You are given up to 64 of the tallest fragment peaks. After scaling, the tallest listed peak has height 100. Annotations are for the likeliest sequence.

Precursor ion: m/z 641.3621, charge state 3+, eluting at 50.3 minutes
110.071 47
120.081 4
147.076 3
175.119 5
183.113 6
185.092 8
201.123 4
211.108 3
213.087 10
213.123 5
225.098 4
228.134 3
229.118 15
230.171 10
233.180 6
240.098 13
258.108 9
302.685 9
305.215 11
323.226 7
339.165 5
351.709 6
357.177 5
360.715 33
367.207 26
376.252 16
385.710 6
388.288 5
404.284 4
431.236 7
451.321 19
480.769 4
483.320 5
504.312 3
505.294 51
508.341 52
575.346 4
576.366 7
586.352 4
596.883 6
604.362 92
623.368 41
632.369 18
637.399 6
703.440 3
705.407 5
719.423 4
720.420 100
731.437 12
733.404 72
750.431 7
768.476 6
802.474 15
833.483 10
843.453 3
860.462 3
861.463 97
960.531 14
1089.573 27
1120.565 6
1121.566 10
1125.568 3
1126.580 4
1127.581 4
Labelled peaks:
y4+ 720.420
b5+ 861.463
b3+ 604.362
b4+ 733.404
y2+ 508.341
b2+ 505.294
y3+ 623.368
y4++ 360.715
b7+ 1089.573
y1+ 451.321
b1+ 376.252
int. EV 229.118
b6+ 960.531
int. EQ-H2O 240.098
tag ion 305.215
int. PD 213.087
int. EQ 258.108
int. PD-CO 185.092
a3+ 576.366
y4-H2O++ 351.709
int. VEQ 357.177
int. VEQ-H2O 339.165
a4+ 705.407
int. EV-CO 201.123
b3-H2O+ 586.352
int. QV 228.134
int. EV-H2O 211.108
b5-H2O+ 843.453
Ranking:
* (tmtpro)-AEVEQVELPDGK(tmtpro) (confident)
Elemental formula: C72[13C]14H142N16[15N]4O28 | Error: -0.5 ppm | Protein: RNA-binding protein 28 (RBM28, Q9NW13) | Position in protein: 654-665 | Taxon: Homo sapiens

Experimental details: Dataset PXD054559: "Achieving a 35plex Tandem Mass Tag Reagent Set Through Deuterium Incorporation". The sample was taken from Homo sapiens. Conditions of this sample: material: cells. The proteins were cleaved with trypsin. Frag. method: HCD.